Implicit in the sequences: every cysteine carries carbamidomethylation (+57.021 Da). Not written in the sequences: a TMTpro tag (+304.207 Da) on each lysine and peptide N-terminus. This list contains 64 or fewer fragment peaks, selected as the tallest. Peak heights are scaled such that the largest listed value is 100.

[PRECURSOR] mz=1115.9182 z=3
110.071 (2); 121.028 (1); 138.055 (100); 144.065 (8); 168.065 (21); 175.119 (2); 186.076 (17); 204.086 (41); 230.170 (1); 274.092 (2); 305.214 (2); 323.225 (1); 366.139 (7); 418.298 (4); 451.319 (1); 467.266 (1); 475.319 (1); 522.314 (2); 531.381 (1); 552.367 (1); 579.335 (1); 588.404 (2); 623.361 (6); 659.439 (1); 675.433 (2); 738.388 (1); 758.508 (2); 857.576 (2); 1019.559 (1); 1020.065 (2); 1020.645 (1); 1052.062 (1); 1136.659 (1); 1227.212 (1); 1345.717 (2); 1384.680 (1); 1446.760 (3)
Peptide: unidentified

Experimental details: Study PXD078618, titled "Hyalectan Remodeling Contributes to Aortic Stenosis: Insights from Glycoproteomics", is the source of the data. The analysed material came from Homo sapiens. The sample: material: aortic valve leaflet; extract: guanidine HCl extract, glycopeptide enriched (HILIC-Z); multiplexed groups: control valve, noncalcified and calcified regions of diseased valve, pooled reference. Digestion protease: trypsin. Acquisition details: instrument Orbitrap Ascend, fragmentation HCD.